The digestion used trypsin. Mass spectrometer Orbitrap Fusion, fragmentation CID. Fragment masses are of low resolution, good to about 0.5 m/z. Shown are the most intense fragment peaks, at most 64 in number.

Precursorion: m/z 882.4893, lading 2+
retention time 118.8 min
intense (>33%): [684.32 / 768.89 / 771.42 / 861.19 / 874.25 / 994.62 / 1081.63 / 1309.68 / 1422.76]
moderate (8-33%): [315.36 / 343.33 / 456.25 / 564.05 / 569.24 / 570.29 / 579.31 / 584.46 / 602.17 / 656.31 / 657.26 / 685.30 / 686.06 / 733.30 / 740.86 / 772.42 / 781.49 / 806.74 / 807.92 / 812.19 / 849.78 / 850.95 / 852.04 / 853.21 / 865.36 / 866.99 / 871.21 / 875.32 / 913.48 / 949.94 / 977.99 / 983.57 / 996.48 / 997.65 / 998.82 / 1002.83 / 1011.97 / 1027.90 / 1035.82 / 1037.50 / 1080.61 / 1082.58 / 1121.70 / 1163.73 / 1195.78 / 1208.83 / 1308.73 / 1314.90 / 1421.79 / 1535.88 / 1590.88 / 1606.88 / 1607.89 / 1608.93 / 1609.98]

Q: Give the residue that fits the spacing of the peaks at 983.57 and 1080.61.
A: The observed gap, 97.04, agrees with the residue mass of proline (P), 97.05.

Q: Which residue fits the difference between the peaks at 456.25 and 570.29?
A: A difference of 114.04 is observed; it matches asparagine (N), residue mass 114.04.

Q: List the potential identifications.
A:
- (tmt)-LLNNPMTTAGAYLR	99%

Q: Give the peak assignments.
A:
343.33 → b1
456.25 → b2
570.29 → b3
579.31 → y5
656.31 → a4
684.32 → b4
685.30 → b4 isotope
733.30 → y7-H2O
781.49 → b5
874.25 → precursor-NH3(2+)
983.57 → y9
996.48 → b7-NH3
1080.61 → y10
1421.79 → y13